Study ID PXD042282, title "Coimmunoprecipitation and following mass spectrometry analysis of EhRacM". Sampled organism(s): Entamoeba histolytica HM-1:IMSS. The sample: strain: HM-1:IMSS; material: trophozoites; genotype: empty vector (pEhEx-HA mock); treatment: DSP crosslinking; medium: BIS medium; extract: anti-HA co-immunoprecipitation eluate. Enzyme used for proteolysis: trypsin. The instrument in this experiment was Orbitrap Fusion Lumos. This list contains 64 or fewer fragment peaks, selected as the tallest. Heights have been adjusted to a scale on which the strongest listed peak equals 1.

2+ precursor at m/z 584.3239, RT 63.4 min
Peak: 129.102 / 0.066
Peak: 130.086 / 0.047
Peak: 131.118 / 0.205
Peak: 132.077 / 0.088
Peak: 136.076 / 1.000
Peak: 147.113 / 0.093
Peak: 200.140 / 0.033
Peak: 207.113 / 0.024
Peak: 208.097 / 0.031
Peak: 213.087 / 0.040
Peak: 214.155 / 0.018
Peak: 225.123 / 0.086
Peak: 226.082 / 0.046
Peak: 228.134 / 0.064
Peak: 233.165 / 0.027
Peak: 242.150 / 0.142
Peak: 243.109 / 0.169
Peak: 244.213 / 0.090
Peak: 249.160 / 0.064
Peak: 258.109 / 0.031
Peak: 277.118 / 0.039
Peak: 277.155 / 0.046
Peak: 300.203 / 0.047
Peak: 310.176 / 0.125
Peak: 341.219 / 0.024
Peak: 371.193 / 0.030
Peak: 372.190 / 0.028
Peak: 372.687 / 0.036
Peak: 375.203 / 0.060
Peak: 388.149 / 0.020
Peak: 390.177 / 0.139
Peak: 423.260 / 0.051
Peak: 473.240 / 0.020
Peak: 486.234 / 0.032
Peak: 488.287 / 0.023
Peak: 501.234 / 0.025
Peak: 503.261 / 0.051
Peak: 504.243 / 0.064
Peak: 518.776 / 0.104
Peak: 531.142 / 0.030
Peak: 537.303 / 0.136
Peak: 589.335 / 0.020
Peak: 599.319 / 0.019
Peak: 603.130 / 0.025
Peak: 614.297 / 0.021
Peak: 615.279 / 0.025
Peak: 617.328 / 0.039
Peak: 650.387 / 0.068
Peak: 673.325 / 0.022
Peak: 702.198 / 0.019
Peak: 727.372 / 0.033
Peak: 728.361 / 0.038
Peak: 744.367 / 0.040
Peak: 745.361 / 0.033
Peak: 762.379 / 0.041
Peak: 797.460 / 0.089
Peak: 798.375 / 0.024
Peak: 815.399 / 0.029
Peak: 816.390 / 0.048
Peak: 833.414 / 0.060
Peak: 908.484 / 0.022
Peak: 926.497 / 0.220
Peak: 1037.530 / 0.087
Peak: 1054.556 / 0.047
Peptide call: IQEFINIYK
Match probability: 99%
Monoisotopic mass: 1166.6336 Da
Error: -0.3 ppm
Matched intensity: 65%
Backbone bonds with an ion: 8 of 8
Protein: AP-1 complex subunit gamma (EHI_196890, C4LVA7)
Residues: 539-547
Precursor neutral mass: 1166.633 Da
Order not shown by the fragments: none
Identified fragments: 129.102 is y1-H2O, 130.086 is y1-NH3, 136.076 is immonium Y, 147.113 is y1, 200.140 is int. IN-CO, 214.155 is a2, 225.123 is b2-NH3, 228.134 is int. IN, 242.150 is b2, 249.160 is int. IY-CO, 258.109 is int. QE, 277.118 is int. EF, 277.155 is int. IY, 310.176 is y2, 341.219 is int. INI, 371.193 is b3, 375.203 is int. FIN, 423.260 is y3, 488.287 is int. FINI, 501.234 is b4-NH3, 504.243 is int. EFIN, 518.776 is y8-H2O²⁺, 537.303 is y4, 650.387 is y5, 727.372 is b6-H2O, 728.361 is b6-NH3, 797.460 is y6, 908.484 is y7-H2O, 926.497 is y7, 1037.530 is y8-NH3, 1054.556 is y8